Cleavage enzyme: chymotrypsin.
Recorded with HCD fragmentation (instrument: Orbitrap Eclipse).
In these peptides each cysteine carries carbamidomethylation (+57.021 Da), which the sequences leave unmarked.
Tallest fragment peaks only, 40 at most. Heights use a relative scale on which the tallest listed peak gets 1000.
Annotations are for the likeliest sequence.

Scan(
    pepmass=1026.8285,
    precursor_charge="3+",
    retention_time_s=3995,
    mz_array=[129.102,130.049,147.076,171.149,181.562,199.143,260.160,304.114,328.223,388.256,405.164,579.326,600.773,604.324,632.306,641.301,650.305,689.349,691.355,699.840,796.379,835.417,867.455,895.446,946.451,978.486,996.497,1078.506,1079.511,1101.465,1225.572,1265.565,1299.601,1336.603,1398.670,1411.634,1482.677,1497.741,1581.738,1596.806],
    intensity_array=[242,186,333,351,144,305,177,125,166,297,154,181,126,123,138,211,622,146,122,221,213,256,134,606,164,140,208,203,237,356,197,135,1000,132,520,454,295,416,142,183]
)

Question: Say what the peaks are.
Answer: 130.049 (y1-NH3); 147.076 (y1); 171.149 (a2); 199.143 (b2); 260.160 (y2); 304.114 (TSD internal); 388.256 (y3); 405.164 (TTSD internal); 579.326 (b6); 641.301 (b13-H2O 2+); 650.305 (b13 2+); 699.840 (b14 2+); 796.379 (b8); 835.417 (y8); 867.455 (a9); 895.446 (b9); 946.451 (y9-NH3); 978.486 (b10-H2O); 996.497 (b10); 1078.506 (y10); 1079.511 (y10 13C); 1225.572 (y11); 1299.601 (b13); 1336.603 (y12-H2O); 1398.670 (b14); 1411.634 (y13); 1482.677 (y14); 1497.741 (b15); 1581.738 (y15); 1596.806 (b16)

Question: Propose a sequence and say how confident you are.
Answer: VVTAAHCGVTTSDVVVAGEFDQGSSSEKIQ
Estimated confidence: confident

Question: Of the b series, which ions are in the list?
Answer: b2, b6, b8, b9, b10, b13, b14, b15 and b16.